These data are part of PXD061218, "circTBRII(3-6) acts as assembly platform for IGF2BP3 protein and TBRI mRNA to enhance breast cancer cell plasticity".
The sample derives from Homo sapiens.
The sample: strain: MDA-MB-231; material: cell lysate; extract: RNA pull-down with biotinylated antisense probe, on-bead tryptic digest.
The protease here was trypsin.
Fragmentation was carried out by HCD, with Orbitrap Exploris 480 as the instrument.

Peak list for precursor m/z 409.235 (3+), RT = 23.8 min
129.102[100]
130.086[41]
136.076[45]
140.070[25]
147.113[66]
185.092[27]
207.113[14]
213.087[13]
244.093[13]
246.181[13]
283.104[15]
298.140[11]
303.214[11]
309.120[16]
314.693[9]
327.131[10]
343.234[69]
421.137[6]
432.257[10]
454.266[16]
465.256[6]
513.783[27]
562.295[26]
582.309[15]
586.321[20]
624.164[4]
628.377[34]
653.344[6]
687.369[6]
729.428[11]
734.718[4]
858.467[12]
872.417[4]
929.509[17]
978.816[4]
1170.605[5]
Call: KAPAETPVKER
Assignment confidence: secure, 99%
Modifications: none | Molecular formula: C53H92N16O17 | Calculated monoisotopic mass: 1224.6826 Da | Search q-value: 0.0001 | Protein: RNA-binding protein 45 (RBM45, Q8IUH3) | Position in protein: 383-393
Fragment matches:
628.377	y5
513.783	y9^2+
929.509	y8
858.467	y7
729.428	y6
432.257	y3
314.693	y5^2+
465.256	y8^2+